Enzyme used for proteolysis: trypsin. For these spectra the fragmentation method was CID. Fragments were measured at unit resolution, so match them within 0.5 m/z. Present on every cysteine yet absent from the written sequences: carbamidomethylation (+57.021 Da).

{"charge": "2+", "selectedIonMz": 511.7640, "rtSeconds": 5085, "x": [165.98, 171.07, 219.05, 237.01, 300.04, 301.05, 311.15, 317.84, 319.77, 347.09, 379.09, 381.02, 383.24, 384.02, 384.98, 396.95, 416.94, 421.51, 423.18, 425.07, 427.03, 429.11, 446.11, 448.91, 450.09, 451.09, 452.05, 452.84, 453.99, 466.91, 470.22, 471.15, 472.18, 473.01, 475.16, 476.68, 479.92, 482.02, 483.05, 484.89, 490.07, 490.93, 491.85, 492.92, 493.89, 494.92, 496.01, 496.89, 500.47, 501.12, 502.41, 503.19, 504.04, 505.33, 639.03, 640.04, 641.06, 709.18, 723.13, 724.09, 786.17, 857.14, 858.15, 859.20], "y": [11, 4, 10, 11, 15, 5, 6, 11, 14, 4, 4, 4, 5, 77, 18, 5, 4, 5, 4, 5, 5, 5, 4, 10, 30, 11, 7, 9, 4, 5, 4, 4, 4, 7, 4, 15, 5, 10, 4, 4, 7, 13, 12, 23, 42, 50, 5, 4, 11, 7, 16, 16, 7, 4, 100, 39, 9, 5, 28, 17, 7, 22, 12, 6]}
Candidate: GLEPIEFAF (prob. 98%)
Elemental formula: C50H71N9O14
Error: +1.4 ppm
Intensity explained: 39%
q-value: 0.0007
Measured neutral mass: 1021.513 Da
Specificity: one end was not made by the enzyme
Annotated peaks: y1 at 165.98, b2 at 171.07, y2-H2O at 219.05, y2 at 237.01, b3 at 300.04, b4-H2O at 379.09, y3 at 384.02, y3 isotope at 384.98, b6 at 639.03, b6 isotope at 640.04, y6 at 723.13, b7 at 786.17